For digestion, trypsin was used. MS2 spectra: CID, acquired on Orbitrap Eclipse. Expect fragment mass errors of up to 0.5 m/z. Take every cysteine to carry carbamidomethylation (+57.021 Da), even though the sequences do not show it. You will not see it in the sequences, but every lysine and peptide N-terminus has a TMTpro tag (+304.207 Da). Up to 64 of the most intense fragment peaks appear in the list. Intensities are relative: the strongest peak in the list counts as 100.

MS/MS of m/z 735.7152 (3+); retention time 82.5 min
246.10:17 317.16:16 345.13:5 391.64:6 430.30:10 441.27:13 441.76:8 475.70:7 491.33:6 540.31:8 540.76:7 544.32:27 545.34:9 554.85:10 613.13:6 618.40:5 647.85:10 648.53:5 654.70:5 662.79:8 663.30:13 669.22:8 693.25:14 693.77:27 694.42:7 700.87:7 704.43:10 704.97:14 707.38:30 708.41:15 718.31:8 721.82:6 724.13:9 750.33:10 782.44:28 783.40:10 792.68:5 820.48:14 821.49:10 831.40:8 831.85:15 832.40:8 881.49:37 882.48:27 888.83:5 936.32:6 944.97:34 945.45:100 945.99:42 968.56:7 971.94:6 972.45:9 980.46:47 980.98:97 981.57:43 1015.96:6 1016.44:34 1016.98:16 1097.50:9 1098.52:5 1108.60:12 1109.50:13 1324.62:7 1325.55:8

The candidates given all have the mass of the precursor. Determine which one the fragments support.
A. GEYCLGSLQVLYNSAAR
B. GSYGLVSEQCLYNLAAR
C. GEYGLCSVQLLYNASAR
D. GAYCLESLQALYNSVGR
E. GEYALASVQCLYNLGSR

Answer: B
b and y ions that find a matching peak: 4 for A, 16 for B, 3 for C, 1 for D and 3 for E.

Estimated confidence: confident
Labelled peaks:
| m/z | ion |
|---|---|
| 246.10 | y(2) |
| 317.16 | y(3) |
| 430.30 | y(4) |
| 544.32 | y(5) |
| 707.38 | y(6) |
| 820.48 | y(7) |
| 1108.60 | y(9) |
| 554.85 | y(9)(2+) |
| 1324.62 | y(11) |
| 663.30 | y(11)(2+) |
| 669.22 | b(4) |
| 782.44 | b(5) |
| 881.49 | b(6) |
| 441.27 | b(6)(2+) |
| 968.56 | b(7) |
| 1097.50 | b(8) |
| 693.77 | b(10)(2+) |
| 750.33 | b(11)(2+) |
| 831.85 | b(12)(2+) |
| 945.45 | b(14)(2+) |
| 980.98 | b(15)(2+) |
| 1016.44 | b(16)(2+) |
| 540.31 | b(8)-H2O(2+) |
| 545.34 | y(5) iso1 |
| 708.41 | y(6) iso1 |
| 783.40 | b(5) iso1 |
| 882.48 | b(6) iso1 |
| 1098.52 | b(8) iso1 |